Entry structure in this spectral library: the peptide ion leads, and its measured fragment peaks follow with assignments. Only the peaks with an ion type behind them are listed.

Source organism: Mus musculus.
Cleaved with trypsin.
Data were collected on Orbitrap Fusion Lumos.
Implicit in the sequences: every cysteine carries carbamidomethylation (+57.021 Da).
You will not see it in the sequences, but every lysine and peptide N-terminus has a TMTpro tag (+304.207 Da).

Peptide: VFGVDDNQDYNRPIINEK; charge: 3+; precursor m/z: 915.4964
pk 101.071 16 = Imm-Q
pk 120.081 37 = Imm-F
pk 136.076 11 = Imm-Y
pk 305.216 62 = cleaved tag
pk 376.290 59 = a1
pk 404.285 100 = b1
pk 451.322 78 = y1
pk 551.354 28 = b2
pk 580.361 10 = y2
pk 608.376 27 = b3
pk 694.409 27 = y3
pk 707.444 24 = b4
pk 725.927 21 = y9 2+
pk 807.493 19 = y4
pk 822.474 24 = b5
pk 864.417 7 = b12 2+
pk 904.492 15 = y12 2+
pk 937.501 23 = b6
pk 962.006 16 = y13 2+
pk 1017.628 31 = y6
pk 1051.542 8 = b7
pk 1171.095 23 = y17 2+
pk 1450.826 10 = y9
ID confidence: 0.99